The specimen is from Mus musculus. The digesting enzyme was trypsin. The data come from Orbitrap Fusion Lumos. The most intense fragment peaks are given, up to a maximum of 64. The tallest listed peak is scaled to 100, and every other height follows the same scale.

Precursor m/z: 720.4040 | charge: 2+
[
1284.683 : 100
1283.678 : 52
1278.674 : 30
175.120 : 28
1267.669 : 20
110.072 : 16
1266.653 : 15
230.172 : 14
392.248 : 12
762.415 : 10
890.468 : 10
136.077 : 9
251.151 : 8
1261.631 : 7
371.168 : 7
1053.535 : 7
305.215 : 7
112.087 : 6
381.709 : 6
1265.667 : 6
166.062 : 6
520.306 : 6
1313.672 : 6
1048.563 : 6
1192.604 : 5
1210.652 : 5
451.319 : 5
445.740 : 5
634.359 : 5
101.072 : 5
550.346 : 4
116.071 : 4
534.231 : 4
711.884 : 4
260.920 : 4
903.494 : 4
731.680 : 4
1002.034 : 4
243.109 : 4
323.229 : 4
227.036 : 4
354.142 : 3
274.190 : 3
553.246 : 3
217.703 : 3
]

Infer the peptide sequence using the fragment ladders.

Neutral precursor mass: 1438.793 Da, from m/z 720.4040 at charge 2+.

The y ladder begins at 19.018 (water plus a proton) and is read from the C-terminus:
y1 175.120: +156.102 = R
y2 274.190: +99.070 = V
y4 550.346: +276.156 = a gap consistent with L/I + Y
y 1048.563: +498.217 = residues left unassigned
The gap from the last y ion to the whole peptide (MH+) is 391.24, which corresponds to S with the terminal +304.21

Start at 1.007 (a proton) and follow the b series from the N-terminus:
b1 392.248: +391.241 = S with the terminal +304.21
b2 520.306: +128.058 = Q
b3 634.359: +114.053 = N
b4 762.415: +128.056 = Q
b5 890.468: +128.053 = Q
b6 1053.535: +163.067 = Y
How far from the last b ion to MH+ minus water? 368.26 = residues left unassigned

Between the cleavages of b 1053.535 and y 274.190, by the precursor mass: 113.08 = L/I

The peptide matched here is (tmtpro)-SQNQQYLVR; its mass is calculated as 1438.785 Da. Caveat: nothing in these steps tells L from I.

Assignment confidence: firm, 99%
Fragment ions:
y1 175.120
y2 274.190
y4 550.346
y8 1048.563
b1 392.248
b2 520.306
b3 634.359
b4 762.415
b5 890.468
b6 1053.535
b8 1265.667
prec-NH3++ 711.884
internal QNQ 371.168
internal NQQY 534.231
Q immonium 101.072
R-NH3 immonium 112.087
Y immonium 136.077
tag ion 305.215